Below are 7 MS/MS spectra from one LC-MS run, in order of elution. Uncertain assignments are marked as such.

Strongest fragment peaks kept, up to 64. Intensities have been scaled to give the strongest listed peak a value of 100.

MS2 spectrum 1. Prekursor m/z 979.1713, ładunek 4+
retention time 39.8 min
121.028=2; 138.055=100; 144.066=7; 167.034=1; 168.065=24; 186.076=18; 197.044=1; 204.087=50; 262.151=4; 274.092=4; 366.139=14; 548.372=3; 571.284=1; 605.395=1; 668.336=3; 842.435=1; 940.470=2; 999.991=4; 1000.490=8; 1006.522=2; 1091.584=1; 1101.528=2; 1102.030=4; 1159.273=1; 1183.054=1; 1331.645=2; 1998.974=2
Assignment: no reliable match
Measured neutral mass: 3912.656 Da

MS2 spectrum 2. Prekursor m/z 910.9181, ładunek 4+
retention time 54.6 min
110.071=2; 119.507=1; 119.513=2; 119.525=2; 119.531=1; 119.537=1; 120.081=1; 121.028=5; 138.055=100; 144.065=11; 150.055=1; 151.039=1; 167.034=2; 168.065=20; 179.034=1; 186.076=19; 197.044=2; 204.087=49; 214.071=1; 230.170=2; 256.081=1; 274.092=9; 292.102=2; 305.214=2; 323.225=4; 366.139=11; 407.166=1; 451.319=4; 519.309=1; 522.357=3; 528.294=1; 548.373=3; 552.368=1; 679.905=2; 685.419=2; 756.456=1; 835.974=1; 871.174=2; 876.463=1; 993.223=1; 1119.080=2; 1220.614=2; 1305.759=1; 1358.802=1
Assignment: [TMTpro]-VDLEDFENNTAYAK[TMTpro], glycosylated (about 1403 Da of glycan, composition uncertain) - 0.90
Measured neutral mass: 3639.643 Da
Peak identities:
F immonium 120.081
HexNAc fragment 138.055
HexNAc fragment 144.065
HexNAc-2H2O 168.065
HexNAc-H2O 186.076
HexNAc 204.087
cleaved tag 305.214
HexHexNAc 366.139
y1 451.319
b2 519.309
y2 522.357
y3 685.419
y4 756.456
b5 876.463
Y0²⁺ 1119.080
Y1²⁺ 1220.614

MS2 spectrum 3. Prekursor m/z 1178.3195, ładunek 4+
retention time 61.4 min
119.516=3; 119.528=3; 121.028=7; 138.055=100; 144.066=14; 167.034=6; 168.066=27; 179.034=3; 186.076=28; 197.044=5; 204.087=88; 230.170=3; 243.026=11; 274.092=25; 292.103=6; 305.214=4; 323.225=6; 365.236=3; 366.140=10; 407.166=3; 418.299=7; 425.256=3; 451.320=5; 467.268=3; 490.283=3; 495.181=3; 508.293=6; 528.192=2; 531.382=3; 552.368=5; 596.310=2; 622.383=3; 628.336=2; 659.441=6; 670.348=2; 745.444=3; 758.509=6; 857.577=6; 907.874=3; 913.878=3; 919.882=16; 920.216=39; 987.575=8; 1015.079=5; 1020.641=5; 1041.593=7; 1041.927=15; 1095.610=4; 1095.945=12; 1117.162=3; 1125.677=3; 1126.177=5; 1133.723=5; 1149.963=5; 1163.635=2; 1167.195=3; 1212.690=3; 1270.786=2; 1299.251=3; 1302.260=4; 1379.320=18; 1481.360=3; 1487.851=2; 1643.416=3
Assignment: unknown
Measured neutral mass: 4709.249 Da

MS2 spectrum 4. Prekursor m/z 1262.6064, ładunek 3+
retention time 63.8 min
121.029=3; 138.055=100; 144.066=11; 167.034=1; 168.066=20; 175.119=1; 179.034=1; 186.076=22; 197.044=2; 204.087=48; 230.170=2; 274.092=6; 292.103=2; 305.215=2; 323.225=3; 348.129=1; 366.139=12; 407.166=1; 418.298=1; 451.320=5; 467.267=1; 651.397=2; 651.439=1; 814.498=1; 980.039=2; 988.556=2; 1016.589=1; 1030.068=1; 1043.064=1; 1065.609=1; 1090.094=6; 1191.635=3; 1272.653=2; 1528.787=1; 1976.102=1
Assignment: unknown
Measured neutral mass: 3784.797 Da

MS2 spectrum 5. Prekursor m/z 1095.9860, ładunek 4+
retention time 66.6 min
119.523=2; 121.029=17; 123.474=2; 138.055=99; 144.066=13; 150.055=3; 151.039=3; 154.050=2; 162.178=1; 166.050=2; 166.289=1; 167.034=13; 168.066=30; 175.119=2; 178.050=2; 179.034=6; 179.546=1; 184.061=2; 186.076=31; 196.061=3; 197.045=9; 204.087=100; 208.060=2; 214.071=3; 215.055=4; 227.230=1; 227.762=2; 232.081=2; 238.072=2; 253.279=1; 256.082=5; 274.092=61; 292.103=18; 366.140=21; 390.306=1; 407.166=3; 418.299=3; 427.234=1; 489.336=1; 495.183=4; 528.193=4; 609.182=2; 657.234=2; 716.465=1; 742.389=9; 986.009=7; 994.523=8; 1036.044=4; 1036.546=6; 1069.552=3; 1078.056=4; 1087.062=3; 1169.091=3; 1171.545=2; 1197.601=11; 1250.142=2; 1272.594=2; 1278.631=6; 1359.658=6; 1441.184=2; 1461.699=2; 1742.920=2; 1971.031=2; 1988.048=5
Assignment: [TMTpro]-LAN[Glycan:HexNAc5Hex4Fuc1NeuAc2]LTQGEDQYYLR isolated at M+1 - 0.90
Modifications: a TMTpro tag on the N-terminus and an N-glycan of composition HexNAc5Hex4Fuc1NeuAc2 on N3 | Molecular formula: C174[13C]7H288N28[15N]2O93 | Protein's organism: Homo sapiens | Measured neutral mass: 4379.915 Da (M+1 peak) | Residues whose order the peaks leave open: N3-L4, Q6-D9, Q10-L13
Peak identities:
HexNAc fragment 138.055
HexNAc fragment 144.066
HexNAc-2H2O 168.066
y1 175.119
HexNAc-H2O 186.076
HexNAc 204.087
NeuAc-H2O 274.092
NeuAc 292.103
HexHexNAc 366.140
a1 390.306
b1 418.299
b2 489.336
Hex2HexNAc 528.193
HexHexNAcNeuAc 657.234
b4 716.465
y5 742.389
Y0²⁺ 994.523
Y1+Fuc²⁺ 1169.091
y9 1171.545
Y2²⁺ 1197.601
y10 1272.594
Y3²⁺ 1278.631
Y4²⁺ 1359.658
Y0 1988.048

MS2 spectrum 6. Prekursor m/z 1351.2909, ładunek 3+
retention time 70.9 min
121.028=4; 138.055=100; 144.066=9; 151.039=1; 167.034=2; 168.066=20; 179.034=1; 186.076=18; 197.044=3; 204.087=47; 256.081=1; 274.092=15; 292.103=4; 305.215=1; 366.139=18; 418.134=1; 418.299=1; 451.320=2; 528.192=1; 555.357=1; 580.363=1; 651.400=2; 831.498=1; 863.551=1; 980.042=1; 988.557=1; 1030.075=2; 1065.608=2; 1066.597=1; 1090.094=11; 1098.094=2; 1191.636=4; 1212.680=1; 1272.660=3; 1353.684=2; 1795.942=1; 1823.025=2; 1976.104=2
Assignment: [TMTpro]-N[Glycan:HexNAc4Hex6NeuAc1]MTLFSDLVAEK[TMTpro] - 0.90
Modifications: a TMTpro tag on the N-terminus, an N-glycan of composition HexNAc4Hex6NeuAc1 on N1 and a TMTpro tag on K12 | Molecular formula: C155[13C]14H277N21[15N]4O84S | Precursor mass error: +6.5 ppm | Protein's organism: Homo sapiens | Measured neutral mass: 4050.851 Da | Residues whose order the peaks leave open: N1-L4, S6-D7, L8-V9
Peak identities:
HexNAc fragment 138.055
HexNAc fragment 144.066
HexNAc-2H2O 168.066
HexNAc-H2O 186.076
HexNAc 204.087
NeuAc-H2O 274.092
NeuAc 292.103
cleaved tag 305.215
HexHexNAc 366.139
y1 451.320
Hex2HexNAc 528.192
y2 580.363
y3 651.400
y5 863.551
Y0²⁺ 988.557
y7 1065.608
Y1²⁺ 1090.094
Y2²⁺ 1191.636
y8 1212.680
Y3²⁺ 1272.660
Y4²⁺ 1353.684
Y0 1976.104

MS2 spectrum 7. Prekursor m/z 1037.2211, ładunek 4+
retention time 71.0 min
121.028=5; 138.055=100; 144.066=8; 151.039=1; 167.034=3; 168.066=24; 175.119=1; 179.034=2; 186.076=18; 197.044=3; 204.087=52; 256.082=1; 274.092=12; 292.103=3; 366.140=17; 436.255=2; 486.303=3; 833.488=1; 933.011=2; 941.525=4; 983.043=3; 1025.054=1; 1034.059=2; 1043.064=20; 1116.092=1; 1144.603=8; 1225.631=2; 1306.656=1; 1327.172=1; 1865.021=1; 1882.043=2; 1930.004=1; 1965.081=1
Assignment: [TMTpro]-MIEN[Glycan:HexNAc5Hex5Fuc1NeuAc1]GSLSFLPTLR isolated at M+1 - 0.90
Modifications: a TMTpro tag on the N-terminus and an N-glycan of composition HexNAc5Hex5Fuc1NeuAc1 on N4 | Molecular formula: C165[13C]7H283N25[15N]2O86S | Protein's organism: Homo sapiens | Measured neutral mass: 4144.855 Da (M+1 peak) | Residues whose order the peaks leave open: I2-L7, S8-L10, P11-L13
Peak identities:
HexNAc fragment 138.055
HexNAc fragment 144.066
HexNAc-2H2O 168.066
y1 175.119
HexNAc-H2O 186.076
HexNAc 204.087
NeuAc-H2O 274.092
NeuAc 292.103
HexHexNAc 366.140
b1 436.255
y4 486.303
y7 833.488
Y0²⁺ 941.525
Y1²⁺ 1043.064
Y1+Fuc²⁺ 1116.092
Y2²⁺ 1144.603
Y3²⁺ 1225.631
Y4²⁺ 1306.656
Y0 1882.043

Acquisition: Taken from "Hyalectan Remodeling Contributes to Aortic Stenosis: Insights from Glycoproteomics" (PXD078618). Material from Homo sapiens was analysed. The sample: material: aortic valve leaflet; extract: guanidine HCl extract, glycopeptide enriched (HILIC-Z); multiplexed groups: control valve, noncalcified and calcified regions of diseased valve, pooled reference. Proteins were proteolysed with trypsin. The instrument in this experiment was Orbitrap Ascend; ions were fragmented by HCD.